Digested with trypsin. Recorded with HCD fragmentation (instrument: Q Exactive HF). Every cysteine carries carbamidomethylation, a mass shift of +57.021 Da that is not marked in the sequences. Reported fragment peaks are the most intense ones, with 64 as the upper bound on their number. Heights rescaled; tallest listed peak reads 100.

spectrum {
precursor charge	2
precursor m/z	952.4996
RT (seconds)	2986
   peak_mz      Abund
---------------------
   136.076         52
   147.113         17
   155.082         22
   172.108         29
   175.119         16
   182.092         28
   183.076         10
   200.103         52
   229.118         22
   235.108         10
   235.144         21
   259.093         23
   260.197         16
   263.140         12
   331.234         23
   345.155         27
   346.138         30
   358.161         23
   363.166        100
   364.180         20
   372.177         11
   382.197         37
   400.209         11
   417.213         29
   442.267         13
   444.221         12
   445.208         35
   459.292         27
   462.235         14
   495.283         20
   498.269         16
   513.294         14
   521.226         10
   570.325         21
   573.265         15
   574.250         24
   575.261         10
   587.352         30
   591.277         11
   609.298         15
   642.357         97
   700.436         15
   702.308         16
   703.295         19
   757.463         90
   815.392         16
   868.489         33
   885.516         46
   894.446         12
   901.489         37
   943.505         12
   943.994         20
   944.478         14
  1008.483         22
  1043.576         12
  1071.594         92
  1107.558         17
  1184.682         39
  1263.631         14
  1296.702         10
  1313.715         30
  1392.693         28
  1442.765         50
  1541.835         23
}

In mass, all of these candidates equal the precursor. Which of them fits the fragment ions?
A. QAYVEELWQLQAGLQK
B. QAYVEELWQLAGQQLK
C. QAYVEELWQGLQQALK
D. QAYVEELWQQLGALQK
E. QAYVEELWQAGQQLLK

C: QAYVEELWQGLQQALK. Ion matches (b and y): 12 for A, 13 for B, 17 for C, 13 for D and 13 for E.

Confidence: firm, 99%
Fragment annotation: 136.076 is immonium Y | 147.113 is y1 | 172.108 is a2 | 182.092 is b2-H2O | 183.076 is b2-NH3 | 200.103 is b2 | 229.118 is internal VE | 235.108 is internal AY | 235.144 is internal YV-CO | 259.093 is internal EE | 260.197 is y2 | 263.140 is internal YV | 331.234 is y3 | 345.155 is b3-H2O | 346.138 is b3-NH3 | 358.161 is internal VEE | 363.166 is b3 | 372.177 is internal EEL | 442.267 is y4-NH3 | 444.221 is b4-H2O | 445.208 is b4-NH3 | 459.292 is y4 | 462.235 is b4 | 521.226 is internal YVEE | 570.325 is y5-NH3 | 573.265 is b5-H2O | 574.250 is b5-NH3 | 587.352 is y5 | 591.277 is b5 | 700.436 is y6 | 702.308 is b6-H2O | 703.295 is b6-NH3 | 757.463 is y7 | 815.392 is b7-H2O | 868.489 is y8-NH3 | 885.516 is y8 | 943.994 is p-NH3++ | 1071.594 is y9 | 1184.682 is y10 | 1296.702 is y11-NH3 | 1313.715 is y11 | 1442.765 is y12 | 1541.835 is y13